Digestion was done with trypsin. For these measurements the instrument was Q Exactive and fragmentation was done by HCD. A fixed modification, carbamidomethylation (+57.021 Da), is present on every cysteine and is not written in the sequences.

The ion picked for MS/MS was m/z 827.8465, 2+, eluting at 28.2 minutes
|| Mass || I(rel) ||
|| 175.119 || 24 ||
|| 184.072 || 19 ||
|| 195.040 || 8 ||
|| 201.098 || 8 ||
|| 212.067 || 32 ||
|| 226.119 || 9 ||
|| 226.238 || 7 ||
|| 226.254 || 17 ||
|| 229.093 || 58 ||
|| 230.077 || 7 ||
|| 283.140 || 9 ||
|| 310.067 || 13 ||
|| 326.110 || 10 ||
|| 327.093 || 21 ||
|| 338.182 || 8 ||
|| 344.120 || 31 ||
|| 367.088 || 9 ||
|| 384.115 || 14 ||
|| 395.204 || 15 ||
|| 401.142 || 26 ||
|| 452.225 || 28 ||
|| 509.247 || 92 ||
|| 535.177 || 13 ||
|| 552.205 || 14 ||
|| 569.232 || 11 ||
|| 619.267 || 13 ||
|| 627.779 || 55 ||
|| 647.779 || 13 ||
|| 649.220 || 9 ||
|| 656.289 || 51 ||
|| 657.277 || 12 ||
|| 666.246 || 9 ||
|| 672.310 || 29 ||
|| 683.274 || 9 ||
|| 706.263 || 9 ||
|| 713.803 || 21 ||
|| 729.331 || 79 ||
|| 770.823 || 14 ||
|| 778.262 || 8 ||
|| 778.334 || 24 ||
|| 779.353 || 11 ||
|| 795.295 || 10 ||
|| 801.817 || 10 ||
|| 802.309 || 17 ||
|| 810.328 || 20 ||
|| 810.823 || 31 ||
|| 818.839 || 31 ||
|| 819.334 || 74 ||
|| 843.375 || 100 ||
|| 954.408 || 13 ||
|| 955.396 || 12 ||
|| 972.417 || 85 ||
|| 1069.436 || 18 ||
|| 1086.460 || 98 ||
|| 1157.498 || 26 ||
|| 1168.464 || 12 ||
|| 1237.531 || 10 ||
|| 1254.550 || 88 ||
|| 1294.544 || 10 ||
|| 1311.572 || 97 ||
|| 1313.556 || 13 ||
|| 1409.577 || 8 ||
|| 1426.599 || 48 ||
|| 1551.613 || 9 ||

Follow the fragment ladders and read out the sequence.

The 2+ precursor ion, m/z 827.8465, has neutral mass 1653.678 Da.

Start at 19.018 (water plus a proton) and follow the y series from the C-terminus:
y1 175.119: +156.101 = R
y2 338.182: +163.063 = Y
y3 395.204: +57.022 = G
y4 452.225: +57.021 = G
y5 509.247: +57.022 = G
y6 672.310: +163.063 = Y
y7 729.331: +57.021 = G
y8 843.375: +114.044 = N
y9 972.417: +129.042 = E
y10 1086.460: +114.043 = N
y11 1157.498: +71.038 = A
y12 1254.550: +97.052 = P
y13 1311.572: +57.022 = G
y14 1426.599: +115.027 = D
Last y -> MH+ (whole peptide): 228.09 = a mass that would fit M + P, or N + N

b series from the N-terminal end, starting value H+ (1.007):
b2 229.093: +228.086 = a mass that would fit M + P, or N + N
b3 344.120: +115.027 = D
b4 401.142: +57.022 = G
b6 569.232: +168.090 = a mass that would fit A + P
b7 683.274: +114.042 = N

These steps get as far as <228.086>DGPANENGYGGGYR, leaving the gaps open.

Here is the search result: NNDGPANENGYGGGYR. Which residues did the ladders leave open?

228.086 Da is NN, whose residues add up to 228.086.
Whole peptide: calculated 1653.677 Da, measured 1653.678.

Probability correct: 99%
Interpreted peaks: y1 (175.119) | a2 (201.098) | b2-NH3 (212.067) | int. GPA (226.119) | b2 (229.093) | int. ND (230.077) | int. PAN (283.140) | b3-H2O (326.110) | b3-NH3 (327.093) | y2 (338.182) | b3 (344.120) | b4-NH3 (384.115) | y3 (395.204) | b4 (401.142) | y4 (452.225) | y5 (509.247) | b6-NH3 (552.205) | b6 (569.232) | y12-NH3 2+ (619.267) | y12 2+ (627.779) | y13-NH3 2+ (647.779) | y13 2+ (656.289) | b7-NH3 (666.246) | y6 (672.310) | b7 (683.274) | y14 2+ (713.803) | y7 (729.331) | y15 2+ (770.823) | b8-NH3 (795.295) | p-H2O 2+ (818.839) | p-NH3 2+ (819.334) | y8 (843.375) | y9-H2O (954.408) | y9-NH3 (955.396) | y9 (972.417) | y10-NH3 (1069.436) | y10 (1086.460) | y11 (1157.498) | y12-NH3 (1237.531) | y12 (1254.550) | y13-NH3 (1294.544) | y13 (1311.572) | y14-NH3 (1409.577) | y14 (1426.599)